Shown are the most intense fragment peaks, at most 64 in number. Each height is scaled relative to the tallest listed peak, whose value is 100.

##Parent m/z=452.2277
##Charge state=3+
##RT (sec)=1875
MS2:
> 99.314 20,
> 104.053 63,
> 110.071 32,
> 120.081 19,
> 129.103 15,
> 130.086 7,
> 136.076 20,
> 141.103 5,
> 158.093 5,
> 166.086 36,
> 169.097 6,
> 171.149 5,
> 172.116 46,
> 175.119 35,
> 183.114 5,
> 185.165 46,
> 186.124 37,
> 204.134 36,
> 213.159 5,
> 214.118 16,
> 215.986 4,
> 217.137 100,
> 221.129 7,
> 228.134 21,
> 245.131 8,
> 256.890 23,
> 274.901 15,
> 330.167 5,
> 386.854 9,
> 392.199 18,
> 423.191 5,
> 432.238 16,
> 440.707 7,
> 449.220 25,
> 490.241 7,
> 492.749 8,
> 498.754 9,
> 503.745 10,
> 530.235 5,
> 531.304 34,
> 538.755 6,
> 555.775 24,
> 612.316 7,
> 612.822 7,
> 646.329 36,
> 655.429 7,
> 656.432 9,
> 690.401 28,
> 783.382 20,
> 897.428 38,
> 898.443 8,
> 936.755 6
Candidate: MLNVNHDVAWR (99%)
Modifications: none; Chemical formula: C59H91N19O16S; Monoisotopic mass: 1353.6612 Da; Precursor mass error: +0.1 ppm; Matched intensity: 57%; Bonds covered: 9 of 10; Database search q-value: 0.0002; From protein: Protein CAF130 (CAF130, P53280); Protein positions: 822-832; Protein's organism: Saccharomyces cerevisiae; Order not shown by the fragments: A9-W10
Annotation: y1+ 175.12, y3+ 432.24, y4+ 531.30, y5+ 646.33, y6+ 783.38, y6++ 392.20, y7+ 897.43, y7++ 449.22, y8++ 498.75, y9++ 555.78, y10++ 612.32, b2+ 245.13, y1-NH3+ 158.09, y7-NH3++ 440.71, y8-NH3++ 490.24, a2+ 217.14, int. NV-CO 186.12, int. NV 214.12, int. LN 228.13, M immonium 104.05, H immonium 110.07, y10++ isotope 612.82

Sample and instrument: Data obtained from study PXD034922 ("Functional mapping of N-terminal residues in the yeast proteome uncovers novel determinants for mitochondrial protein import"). Source species: Saccharomyces cerevisiae. Conditions of this sample: strain: BY4741; material: cells; genotype: ARD1-protein A tagged; treatment: bait Ard1p (NatA); extract: IgG affinity purification of translating ribosomes (sel-TRAP). The digestion used trypsin. Data were collected with HCD fragmentation on Q Exactive.